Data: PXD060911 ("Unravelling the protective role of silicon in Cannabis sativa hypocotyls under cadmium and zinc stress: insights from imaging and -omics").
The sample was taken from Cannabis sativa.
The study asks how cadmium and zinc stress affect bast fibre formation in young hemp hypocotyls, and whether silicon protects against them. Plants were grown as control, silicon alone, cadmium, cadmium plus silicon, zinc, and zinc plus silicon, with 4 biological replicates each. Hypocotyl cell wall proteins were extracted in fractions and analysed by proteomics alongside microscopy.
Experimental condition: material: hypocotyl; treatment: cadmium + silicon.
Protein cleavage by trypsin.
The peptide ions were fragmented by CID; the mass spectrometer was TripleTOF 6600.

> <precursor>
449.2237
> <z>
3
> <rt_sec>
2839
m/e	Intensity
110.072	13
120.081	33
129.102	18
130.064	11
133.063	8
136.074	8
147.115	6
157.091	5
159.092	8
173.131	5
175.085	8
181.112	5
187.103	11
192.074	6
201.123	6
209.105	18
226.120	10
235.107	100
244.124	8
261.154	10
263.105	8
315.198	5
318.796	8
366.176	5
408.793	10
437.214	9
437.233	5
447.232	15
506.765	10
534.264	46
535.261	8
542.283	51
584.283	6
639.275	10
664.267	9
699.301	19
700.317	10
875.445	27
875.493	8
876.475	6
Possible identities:
* DFAHIDLSWNK, very strong, 99%
Modifications: none
Formula: C62H88N16O18
Observed mass: 1344.649 Da
Order taken from the database: D1-F2
Explained peaks: 147.115 is y1, 261.154 is y2, 447.232 is y3, 534.264 is y4, 875.445 is y7, 506.765 is y8^2+, 542.283 is y9^2+, 263.105 is b2, 584.283 is b5, 699.301 is b6, 129.102 is y1-H2O, 244.124 is y2-NH3, 235.107 is a2, 201.123 is int(LS), 209.105 is int(AH), 366.176 is int(HID), 437.214 is int(AHID), 110.072 is immonium H, 120.081 is immonium F, 159.092 is immonium W